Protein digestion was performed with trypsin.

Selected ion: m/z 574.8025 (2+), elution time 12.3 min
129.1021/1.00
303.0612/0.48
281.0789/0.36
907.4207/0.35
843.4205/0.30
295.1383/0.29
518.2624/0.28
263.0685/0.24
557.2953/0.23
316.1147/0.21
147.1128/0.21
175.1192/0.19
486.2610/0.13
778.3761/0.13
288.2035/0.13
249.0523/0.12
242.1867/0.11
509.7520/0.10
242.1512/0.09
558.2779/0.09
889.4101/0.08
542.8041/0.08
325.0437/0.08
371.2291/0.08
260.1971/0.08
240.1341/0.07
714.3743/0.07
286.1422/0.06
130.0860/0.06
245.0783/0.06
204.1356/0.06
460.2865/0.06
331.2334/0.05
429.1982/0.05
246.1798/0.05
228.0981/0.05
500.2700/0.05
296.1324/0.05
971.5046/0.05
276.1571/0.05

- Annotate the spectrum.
  129.1021: y1-H2O, 130.0860: y1-NH3, 147.1128: y1, 242.1867: b2, 246.1798: y2, 371.2291: b3, 486.2610: y8-CH4SO++, 500.2700: b4, 509.7520: y8-NH3++, 518.2624: y8++, 542.8041: prec-CH4SO++, 714.3743: y6-CH4SO, 778.3761: y6, 843.4205: y7-CH4SO, 889.4101: y7-H2O, 907.4207: y7

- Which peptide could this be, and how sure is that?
  IKEEQM(ox)QVK 99%